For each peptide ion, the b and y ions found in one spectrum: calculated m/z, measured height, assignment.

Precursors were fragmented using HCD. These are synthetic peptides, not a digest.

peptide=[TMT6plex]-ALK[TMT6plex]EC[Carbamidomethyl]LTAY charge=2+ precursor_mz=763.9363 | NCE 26
(182.081,10) = y1,(253.118,10) = y2
(301.207,60) = b1,(354.166,10) = y3
(414.291,40) = b2,(450.800,90) = b4^2
(530.815,130) = b5^2,(587.357,370) = b6^2
(637.881,809) = b7^2,(673.399,999) = b8^2
(771.549,20) = b3,(900.592,20) = b4
(1060.623,10) = b5,(1113.581,30) = y7
(1173.707,30) = b6,(1226.665,40) = y8

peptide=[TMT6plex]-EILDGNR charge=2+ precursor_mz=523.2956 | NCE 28
(175.119,190) = y1,(346.183,999) = y3
(359.213,130) = b1,(461.210,20) = y4
(472.297,100) = b2,(574.294,20) = y5
(585.381,70) = b3,(687.378,40) = y6
(700.408,400) = b4,(757.429,20) = b5
(871.472,40) = b6

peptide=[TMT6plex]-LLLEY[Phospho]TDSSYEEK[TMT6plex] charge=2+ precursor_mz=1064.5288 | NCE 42
(343.254,999) = b1,(376.276,380) = y1
(456.338,689) = b2,(505.318,210) = y2
(569.422,270) = b3,(634.361,130) = y3
(698.465,230) = b4,(797.424,70) = y4
(884.456,50) = y5,(941.495,70) = b5
(971.488,160) = y6,(1086.515,40) = y7
(1157.569,60) = b7,(1187.563,50) = y8

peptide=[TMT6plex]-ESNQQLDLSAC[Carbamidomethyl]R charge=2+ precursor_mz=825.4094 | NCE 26
(175.119,140) = y1,(335.150,30) = y2
(359.213,230) = b1,(406.187,40) = y3
(446.245,60) = b2,(493.219,80) = y4
(560.288,70) = b3,(606.303,999) = y5
(688.346,90) = b4,(721.330,90) = y6
(834.414,60) = y7,(929.489,110) = b6
(962.472,70) = y8,(1044.516,759) = b7
(1090.531,50) = y9,(1157.600,110) = b8
(1244.632,60) = b9,(1291.606,160) = y11
(1315.669,60) = b10,(1475.700,60) = b11

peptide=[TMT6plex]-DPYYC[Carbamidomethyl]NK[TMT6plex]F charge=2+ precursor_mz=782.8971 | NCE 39
(345.197,999) = b1,(442.250,70) = b2
(523.344,100) = y2,(605.313,160) = b3
(610.802,10) = y7^2,(637.387,120) = y3
(768.377,80) = b4,(797.418,160) = y4
(928.407,20) = b5,(960.481,120) = y5
(1042.450,30) = b6,(1123.544,30) = y6
(1220.597,180) = y7

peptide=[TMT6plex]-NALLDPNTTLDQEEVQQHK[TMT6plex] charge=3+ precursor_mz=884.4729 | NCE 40
(257.171,30) = y2^2,(344.213,170) = b1
(376.276,380) = y1,(415.250,340) = b2
(513.335,290) = y2,(528.334,430) = b3
(641.418,260) = b4,(756.445,999) = b5
(769.452,60) = y4,(853.498,10) = b6
(868.520,40) = y5,(967.541,60) = b7
(997.563,30) = y6,(1068.589,20) = b8
(1126.605,30) = y7,(1169.636,20) = b9
(1254.664,10) = y8,(1369.691,20) = y9

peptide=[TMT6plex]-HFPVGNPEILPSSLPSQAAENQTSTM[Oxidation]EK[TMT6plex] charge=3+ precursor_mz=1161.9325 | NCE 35
(306.179,40) = b3^2,(355.713,60) = b4^2
(367.229,330) = b1,(376.276,360) = y1
(441.245,519) = b6^2,(489.772,180) = b7^2
(505.318,160) = y2,(514.298,769) = b2
(554.293,959) = b8^2,(610.835,310) = b9^2
(652.354,80) = y3,(667.377,70) = b10^2
(710.419,250) = b4,(753.401,110) = y4
(767.440,140) = b5,(840.433,170) = y5
(859.477,20) = b14^2,(881.483,999) = b6
(883.925,30) = y14^2,(941.481,200) = y6
(978.536,40) = b7,(1069.540,60) = y7
(1107.578,400) = b8,(1183.583,130) = y8
(1220.662,410) = b9,(1312.625,90) = y9
(1333.747,460) = b10,(1383.662,100) = y10
(1454.699,60) = y11,(1604.863,40) = b13
(1717.948,50) = b14,(1766.843,90) = y14

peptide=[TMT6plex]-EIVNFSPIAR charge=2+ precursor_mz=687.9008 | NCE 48
(175.119,709) = y1,(246.156,160) = y2
(359.213,999) = b1,(456.293,240) = y4
(472.297,739) = b2,(543.325,40) = y5
(571.365,470) = b3,(685.408,759) = b4
(690.393,80) = y6,(832.477,170) = b5
(903.505,70) = y8,(919.509,110) = b6
(1016.589,90) = y9

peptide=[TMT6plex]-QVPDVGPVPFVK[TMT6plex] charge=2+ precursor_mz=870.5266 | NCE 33
(358.229,989) = b1,(376.276,370) = y1
(457.297,999) = b2,(458.297,110) = y6^2
(475.344,130) = y2,(622.413,20) = y3
(642.382,30) = y10^2,(669.377,290) = b4
(691.916,20) = y11^2,(719.465,599) = y4
(768.445,110) = b5,(818.534,10) = y5
(825.467,70) = b6,(915.586,70) = y6
(922.520,10) = b7,(972.608,120) = y7
(1021.588,90) = b8,(1071.676,80) = y8
(1186.703,10) = y9,(1265.709,20) = b10
(1283.756,190) = y10,(1364.778,10) = b11
(1382.824,20) = y11

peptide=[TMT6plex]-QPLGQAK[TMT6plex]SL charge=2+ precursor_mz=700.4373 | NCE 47
(132.102,10) = y1,(358.229,999) = b1
(455.282,130) = b2,(568.366,90) = b3
(576.392,150) = y3,(625.387,60) = b4
(647.429,160) = y4,(753.446,90) = b5
(775.488,30) = y5,(832.509,170) = y6
(945.593,60) = y7,(1042.646,150) = y8

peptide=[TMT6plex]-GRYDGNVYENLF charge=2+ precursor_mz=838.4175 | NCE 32
(166.086,20) = y1,(279.170,40) = y2
(443.293,10) = b2,(446.727,60) = b6^2
(496.262,110) = b7^2,(577.793,130) = b8^2
(642.315,480) = b9^2,(699.336,999) = b10^2
(721.383,150) = b4,(755.878,190) = b11^2
(892.447,60) = b6,(991.516,80) = b7
(1154.579,60) = b8,(1283.622,100) = b9
(1397.665,140) = b10

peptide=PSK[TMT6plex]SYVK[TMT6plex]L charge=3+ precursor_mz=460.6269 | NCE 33
(132.102,71) = y1,(185.092,153) = b2
(271.679,347) = b3^2,(315.195,326) = b4^2
(396.726,173) = b5^2,(446.260,51) = b6^2
(489.360,999) = y2,(542.350,133) = b3
(588.428,907) = y3,(598.394,367) = y6^2
(629.382,61) = b4,(641.910,877) = y7^2
(751.492,184) = y4,(792.445,41) = b5
(838.524,143) = y5

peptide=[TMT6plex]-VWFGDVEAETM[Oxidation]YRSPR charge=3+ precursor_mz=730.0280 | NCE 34
(175.119,340) = y1,(258.156,70) = y4^2
(272.172,190) = y2,(329.239,629) = b1
(339.688,70) = y5^2,(359.204,370) = y3
(463.729,170) = y7^2,(515.318,350) = b2
(563.769,330) = y9^2,(662.386,200) = b3
(677.825,330) = y11^2,(719.408,100) = b4
(834.435,999) = b5,(837.383,90) = y14^2
(915.440,60) = b13^2,(930.423,80) = y15^2
(933.503,230) = b6,(1062.546,250) = b7
(1133.583,120) = b8,(1262.625,70) = b9

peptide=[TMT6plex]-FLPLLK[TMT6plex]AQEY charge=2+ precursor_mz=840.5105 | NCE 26
(377.239,290) = b1,(490.323,739) = b2
(585.904,190) = b6^2,(595.853,30) = y8^2
(621.423,160) = b7^2,(652.395,50) = y9^2
(685.452,290) = b8^2,(700.460,90) = b4
(749.974,659) = b9^2,(813.544,130) = b5
(867.477,140) = y5,(980.561,80) = y6
(1093.646,30) = y7,(1170.802,20) = b6
(1190.698,999) = y8,(1241.839,30) = b7
(1303.782,240) = y9